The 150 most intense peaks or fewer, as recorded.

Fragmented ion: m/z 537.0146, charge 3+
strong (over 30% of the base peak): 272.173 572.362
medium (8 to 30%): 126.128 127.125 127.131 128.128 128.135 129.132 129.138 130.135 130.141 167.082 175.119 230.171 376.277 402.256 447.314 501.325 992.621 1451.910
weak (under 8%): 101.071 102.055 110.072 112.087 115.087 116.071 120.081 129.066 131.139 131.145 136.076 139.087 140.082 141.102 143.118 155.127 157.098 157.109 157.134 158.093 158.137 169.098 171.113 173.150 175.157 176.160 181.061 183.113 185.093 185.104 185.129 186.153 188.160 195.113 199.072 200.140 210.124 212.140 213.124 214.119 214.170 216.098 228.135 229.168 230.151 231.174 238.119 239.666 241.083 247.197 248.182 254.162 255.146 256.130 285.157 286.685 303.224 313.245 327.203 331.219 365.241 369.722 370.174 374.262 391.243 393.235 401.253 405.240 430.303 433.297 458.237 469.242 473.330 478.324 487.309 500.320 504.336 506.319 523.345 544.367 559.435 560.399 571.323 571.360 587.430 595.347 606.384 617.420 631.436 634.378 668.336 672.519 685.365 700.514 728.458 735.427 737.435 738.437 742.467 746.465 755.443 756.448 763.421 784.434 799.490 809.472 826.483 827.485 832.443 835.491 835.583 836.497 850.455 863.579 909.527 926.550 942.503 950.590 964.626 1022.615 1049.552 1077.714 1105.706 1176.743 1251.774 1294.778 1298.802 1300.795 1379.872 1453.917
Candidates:
* [+229.1629]-K[+229.1629]IYELAGK[+229.1629], probability 90%
Mods: a TMT 6/10/11-plex tag on the N-terminus, a TMT 6/10/11-plex tag on K1 and a TMT 6/10/11-plex tag on K8
Molecular formula: C67[13C]12H132N13[15N]3O18
Theoretical neutral mass: 1608.0219 Da
Precursor mass error: +0.0 ppm
Share of listed intensity explained: 39%
Cleavages seen: 7 of 7
Observed mass: 1608.022 Da
Interpreted peaks: 102.055 = immonium E, 126.128 = reporter ion, 127.125 = reporter ion, 127.131 = reporter ion, 128.128 = reporter ion, 128.135 = reporter ion, 129.132 = reporter ion, 129.138 = reporter ion, 130.135 = reporter ion, 130.141 = reporter ion, 131.139 = reporter ion, 131.145 = reporter ion, 136.076 = immonium Y, 230.171 = intact tag, 231.174 = intact tag M+1, 376.277 = y1, 433.297 = y2, 487.309 = y3-17, 504.336 = y3, 559.435 = a1, 587.430 = b1, 617.420 = y4, 672.519 = a2, 700.514 = b2, 728.458 = y5-18, 746.465 = y5, 835.583 = a3, 863.579 = b3, 909.527 = y6, 964.626 = a4, 992.621 = b4, 1022.615 = y7, 1077.714 = a5, 1105.706 = b5, 1176.743 = b6

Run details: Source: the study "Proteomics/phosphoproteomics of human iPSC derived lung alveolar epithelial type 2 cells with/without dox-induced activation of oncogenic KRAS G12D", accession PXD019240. Source species: Homo sapiens. Sample conditions: strain: iPSC line with NKX2-1 GFP and SFTPC tdTomato reporters; material: iPSC-derived alveolar epithelial type 2 cells; genotype: doxycycline-inducible KRAS G12D in AAVS1; extract: whole proteome; tmt mix: doxycycline vs vehicle. Protein digestion was performed with trypsin. Mass spectrometer: Q Exactive HF-X. Where isotope peaks gave a fragment's charge, it was converted to its singly charged m/z.